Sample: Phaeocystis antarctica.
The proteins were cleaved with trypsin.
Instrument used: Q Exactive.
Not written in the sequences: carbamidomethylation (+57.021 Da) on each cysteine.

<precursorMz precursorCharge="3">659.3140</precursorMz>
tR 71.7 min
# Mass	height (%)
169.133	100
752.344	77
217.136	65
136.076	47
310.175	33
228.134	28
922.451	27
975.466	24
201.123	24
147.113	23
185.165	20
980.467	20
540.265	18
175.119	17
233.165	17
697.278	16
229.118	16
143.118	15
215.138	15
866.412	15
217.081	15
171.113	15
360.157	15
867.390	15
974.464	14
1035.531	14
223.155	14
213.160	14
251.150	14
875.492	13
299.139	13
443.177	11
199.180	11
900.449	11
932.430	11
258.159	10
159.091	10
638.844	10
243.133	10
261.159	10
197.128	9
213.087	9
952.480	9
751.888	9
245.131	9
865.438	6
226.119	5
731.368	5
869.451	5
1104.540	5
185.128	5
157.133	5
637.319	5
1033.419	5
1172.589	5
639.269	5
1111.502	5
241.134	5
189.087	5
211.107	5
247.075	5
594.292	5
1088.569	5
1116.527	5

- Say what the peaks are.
  147.113 is y1+ | 310.175 is y2+ | 540.265 is y4+ | 752.344 is y6+ | 865.438 is y7+ | 922.451 is y8+ | 1035.531 is y9+ | 1172.589 is y10+ | 866.412 is y15++ | 245.131 is b2+ | 360.157 is b3+ | 1111.502 is b10+ | 211.107 is y3-H2O++ | 217.136 is a2+ | 443.177 is int(PDTE) | 136.076 is Imm-Y

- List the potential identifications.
  LMDIDSEHLGIPDTEYK
Match probability: 99%

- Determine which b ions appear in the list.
  b2, b3 and b10.

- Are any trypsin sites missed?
  Zero.